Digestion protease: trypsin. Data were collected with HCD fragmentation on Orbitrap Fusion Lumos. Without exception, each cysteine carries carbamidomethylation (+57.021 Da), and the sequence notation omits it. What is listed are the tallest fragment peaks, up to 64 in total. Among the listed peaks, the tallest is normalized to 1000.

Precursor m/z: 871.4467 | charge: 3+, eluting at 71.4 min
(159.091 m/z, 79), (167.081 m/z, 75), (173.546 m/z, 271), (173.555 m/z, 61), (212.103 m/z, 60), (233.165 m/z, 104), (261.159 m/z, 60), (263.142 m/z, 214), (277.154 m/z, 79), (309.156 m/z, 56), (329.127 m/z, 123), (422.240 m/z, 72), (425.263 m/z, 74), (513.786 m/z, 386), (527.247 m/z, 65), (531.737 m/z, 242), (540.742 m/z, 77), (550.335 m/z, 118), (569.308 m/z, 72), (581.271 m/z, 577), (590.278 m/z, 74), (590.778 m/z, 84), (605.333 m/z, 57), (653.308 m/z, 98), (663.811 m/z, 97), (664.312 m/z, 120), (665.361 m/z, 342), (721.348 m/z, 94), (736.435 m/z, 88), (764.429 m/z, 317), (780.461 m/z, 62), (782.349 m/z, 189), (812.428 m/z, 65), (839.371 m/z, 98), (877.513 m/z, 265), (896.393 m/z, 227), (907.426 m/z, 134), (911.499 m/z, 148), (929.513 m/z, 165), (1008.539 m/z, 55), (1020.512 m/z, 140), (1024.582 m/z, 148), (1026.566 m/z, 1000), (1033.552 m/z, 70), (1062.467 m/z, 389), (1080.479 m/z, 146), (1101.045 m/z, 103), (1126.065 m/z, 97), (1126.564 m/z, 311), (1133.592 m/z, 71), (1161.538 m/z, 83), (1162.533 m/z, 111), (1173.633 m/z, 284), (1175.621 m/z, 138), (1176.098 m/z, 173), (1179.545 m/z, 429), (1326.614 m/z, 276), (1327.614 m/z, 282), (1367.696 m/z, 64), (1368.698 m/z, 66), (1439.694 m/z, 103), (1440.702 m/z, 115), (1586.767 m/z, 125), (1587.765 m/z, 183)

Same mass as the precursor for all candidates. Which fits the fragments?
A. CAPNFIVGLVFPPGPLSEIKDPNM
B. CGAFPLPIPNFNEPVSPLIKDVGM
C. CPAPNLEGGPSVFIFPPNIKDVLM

C = CPAPNLEGGPSVFIFPPNIKDVLM.

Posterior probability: 0.90
Not ruled out: PCAPNLEGGPSVFIFPPNIKDVLM [0.10]
Fragment matches for the leading candidate:
mz,ion
1026.566,y9
1179.545,b12
1062.467,b11-18
513.786,y9^2
665.361,int(PPNIKD)
1173.633,y10
1327.614,b13 M+1
1326.614,b13
896.393,b9
263.142,y2
782.349,b7
1587.765,b15 M+1
929.513,y8
911.499,y8-18
1080.479,b11
1586.767,b15
329.127,b3
550.335,int(PPNIK)
1440.702,b14 M+1
1162.533,b12-18 M+1
233.165,int(FI-28)
1439.694,b14
653.308,b6
839.371,b8
1126.065,b21^2
1161.538,b12-18
422.240,int(PPNI)
1133.592,y21-18^2
212.103,int(PN)
261.159,int(FI)
605.333,y5
309.156,int(PPN)